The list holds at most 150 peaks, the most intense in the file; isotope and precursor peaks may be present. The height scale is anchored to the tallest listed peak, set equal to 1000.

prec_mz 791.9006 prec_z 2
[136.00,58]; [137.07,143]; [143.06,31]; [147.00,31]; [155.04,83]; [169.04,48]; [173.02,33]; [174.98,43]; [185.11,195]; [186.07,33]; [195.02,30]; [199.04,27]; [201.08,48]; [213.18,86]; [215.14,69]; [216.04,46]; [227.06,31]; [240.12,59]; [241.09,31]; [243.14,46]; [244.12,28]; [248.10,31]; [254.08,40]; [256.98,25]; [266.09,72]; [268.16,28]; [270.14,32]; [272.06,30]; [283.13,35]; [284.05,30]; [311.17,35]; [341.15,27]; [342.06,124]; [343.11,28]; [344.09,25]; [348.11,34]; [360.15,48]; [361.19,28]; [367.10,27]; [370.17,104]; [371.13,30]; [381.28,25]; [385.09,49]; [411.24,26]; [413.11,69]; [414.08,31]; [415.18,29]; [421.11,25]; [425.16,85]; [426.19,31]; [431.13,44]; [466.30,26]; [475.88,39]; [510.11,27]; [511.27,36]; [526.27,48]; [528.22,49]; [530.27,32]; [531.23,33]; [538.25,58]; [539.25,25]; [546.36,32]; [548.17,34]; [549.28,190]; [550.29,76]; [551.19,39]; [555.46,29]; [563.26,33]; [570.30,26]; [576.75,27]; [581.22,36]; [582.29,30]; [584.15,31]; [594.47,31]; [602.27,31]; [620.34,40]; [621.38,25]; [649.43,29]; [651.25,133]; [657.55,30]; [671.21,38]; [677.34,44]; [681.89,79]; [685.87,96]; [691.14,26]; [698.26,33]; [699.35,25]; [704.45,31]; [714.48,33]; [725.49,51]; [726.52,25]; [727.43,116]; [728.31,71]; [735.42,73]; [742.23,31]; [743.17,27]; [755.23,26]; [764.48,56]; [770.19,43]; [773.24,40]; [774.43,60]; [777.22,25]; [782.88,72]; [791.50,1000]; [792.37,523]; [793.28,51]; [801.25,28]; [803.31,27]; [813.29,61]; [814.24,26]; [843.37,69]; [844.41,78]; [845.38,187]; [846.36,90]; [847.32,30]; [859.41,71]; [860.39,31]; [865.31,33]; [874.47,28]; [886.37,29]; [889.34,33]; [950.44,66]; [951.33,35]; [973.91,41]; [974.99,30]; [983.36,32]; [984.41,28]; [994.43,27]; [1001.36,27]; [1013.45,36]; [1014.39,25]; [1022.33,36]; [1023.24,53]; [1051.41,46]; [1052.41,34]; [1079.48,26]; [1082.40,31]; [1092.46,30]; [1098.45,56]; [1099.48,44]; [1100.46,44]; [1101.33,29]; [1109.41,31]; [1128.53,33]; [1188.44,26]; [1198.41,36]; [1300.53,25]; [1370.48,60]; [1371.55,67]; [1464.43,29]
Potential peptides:
* LVGDFTHDQSISQK(+8.01) [99%]
PTMs: a heavy SILAC label on K14; Chemical formula: C62[13C]6H107N17[15N]2O24; Precursor error: -0.7 ppm; Explained intensity: 21%; Backbone bonds with an ion: 13 of 13; Order not shown by the fragments: none
What each peak is:
m/z 155.04: y1
m/z 283.13: y2
m/z 370.17: y3
m/z 570.30: y5
m/z 698.26: y6
m/z 813.29: y7
m/z 950.44: y8
m/z 475.88: y8++
m/z 1051.41: y9
m/z 1198.41: y10
m/z 1370.48: y12
m/z 685.87: y12++
m/z 735.42: y13++
m/z 213.18: b2
m/z 270.14: b3
m/z 385.09: b4
m/z 1013.45: b9
m/z 1100.46: b10
m/z 1300.53: b12
m/z 137.07: y1-H2O
m/z 195.02: b2-H2O
m/z 367.10: b4-H2O
m/z 1082.40: b10-H2O
m/z 185.11: a2
m/z 782.88: precursor-H2O++
m/z 371.13: y3 iso1
m/z 814.24: y7 iso1
m/z 951.33: y8 iso1
m/z 1014.39: b9 iso1
m/z 1052.41: y9 iso1
m/z 1101.33: b10 iso1

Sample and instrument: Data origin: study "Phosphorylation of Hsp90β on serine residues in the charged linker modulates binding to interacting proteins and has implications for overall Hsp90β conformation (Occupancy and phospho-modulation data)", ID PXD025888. The material is from Homo sapiens. MS used: Orbitrap Fusion. Low-resolution MS/MS; allow 0.5 m/z on fragment masses.